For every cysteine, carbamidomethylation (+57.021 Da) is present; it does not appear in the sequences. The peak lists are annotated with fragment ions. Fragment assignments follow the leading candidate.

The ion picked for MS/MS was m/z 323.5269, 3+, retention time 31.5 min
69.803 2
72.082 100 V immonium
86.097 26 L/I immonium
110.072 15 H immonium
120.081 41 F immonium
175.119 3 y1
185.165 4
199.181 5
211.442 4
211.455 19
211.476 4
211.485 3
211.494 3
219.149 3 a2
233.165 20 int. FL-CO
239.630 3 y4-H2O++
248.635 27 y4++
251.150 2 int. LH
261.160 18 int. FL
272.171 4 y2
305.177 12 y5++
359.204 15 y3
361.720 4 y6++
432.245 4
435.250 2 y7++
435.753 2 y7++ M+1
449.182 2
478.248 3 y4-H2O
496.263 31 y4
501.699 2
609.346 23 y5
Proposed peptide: VFLLHSPR
Reliability: confident
Precursor mass error: -1.5 ppm; Intensity explained: 87%; Source protein: Large ribosomal subunit protein bL19 (rplS, P36239); Protein positions: 77-84; Taxon: Synechocystis sp.; Stretches of unproven order: none

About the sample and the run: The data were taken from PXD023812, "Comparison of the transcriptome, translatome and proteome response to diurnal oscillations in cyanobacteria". Sample species: Synechocystis sp. PCC 6803 substr. GT-I. Recorded for this sample: strain: PCC 6803 substrain GT-I; material: cells; medium: BG-11; setting: turbidostat photobioreactor, artificial day-night light regime, 7% CO2. The proteins were cleaved with trypsin. Note that the data were acquired on Q Exactive HF with HCD fragmentation.